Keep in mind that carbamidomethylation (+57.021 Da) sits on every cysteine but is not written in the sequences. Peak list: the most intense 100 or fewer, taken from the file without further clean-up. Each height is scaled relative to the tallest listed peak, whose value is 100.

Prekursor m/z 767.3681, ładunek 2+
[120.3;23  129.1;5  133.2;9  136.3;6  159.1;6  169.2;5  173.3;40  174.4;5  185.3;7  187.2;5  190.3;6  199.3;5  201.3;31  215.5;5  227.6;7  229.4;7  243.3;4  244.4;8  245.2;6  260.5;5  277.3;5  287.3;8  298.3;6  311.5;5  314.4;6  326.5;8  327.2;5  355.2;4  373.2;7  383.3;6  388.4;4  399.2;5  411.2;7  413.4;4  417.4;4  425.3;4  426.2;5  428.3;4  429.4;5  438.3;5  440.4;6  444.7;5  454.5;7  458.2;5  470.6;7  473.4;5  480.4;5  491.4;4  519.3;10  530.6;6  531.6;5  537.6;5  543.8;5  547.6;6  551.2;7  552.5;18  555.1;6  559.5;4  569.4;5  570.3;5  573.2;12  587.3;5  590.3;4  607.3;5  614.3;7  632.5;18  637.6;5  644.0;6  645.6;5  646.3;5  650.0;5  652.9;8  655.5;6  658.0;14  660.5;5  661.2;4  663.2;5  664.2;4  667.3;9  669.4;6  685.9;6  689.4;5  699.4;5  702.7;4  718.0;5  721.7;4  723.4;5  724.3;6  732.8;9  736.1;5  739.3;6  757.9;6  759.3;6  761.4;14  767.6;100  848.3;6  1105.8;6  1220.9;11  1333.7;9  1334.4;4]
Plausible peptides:
#1 TVLDSGISELMTHM	99%
Modifications: none | Molecular formula: C64H108N16O23S2 | Monoisotopic mass: 1532.7215 Da | Backbone bonds with an ion: 9 of 13 | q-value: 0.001 | From protein: Alpha-crystallin A chain (Cryaa, P24622) | Specificity: one end was not made by the enzyme | Order not fixed by the main ion series: T1-V2, S5-G6, I7-S8, H13-M14
Fragment assignments:
287.3 → y2
388.4 → y3
519.3 → y4
632.5 → y5
761.4 → y6
1105.8 → y10
1333.7 → y12
201.3 → b2
314.4 → b3
429.4 → b4
573.2 → b6
411.2 → b4-H2O
173.3 → a2

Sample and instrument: The biological source of the sample is Mus musculus. The study profiles the retinal proteome of three inherited retinal degeneration mouse models (rd10, RhoP23H/WT and Rpe65 knockout) against age- and sex-matched wild-type mice to find shared disease pathways and drug targets in retinitis pigmentosa. Cohorts were raised at two institutions and measured in three facilities with data-dependent or data-independent acquisition. The runs here are P23H heterozygous retinas from one data-dependent acquisition cohort. Conditions of this sample: material: retina; genotype: RhoP23H/WT heterozygous; health: retinitis pigmentosa model (autosomal dominant). The protease here was trypsin. Instrument = Orbitrap Fusion Lumos; fragmentation = HCD. The fragment scans are low resolution (about ±0.5 m/z).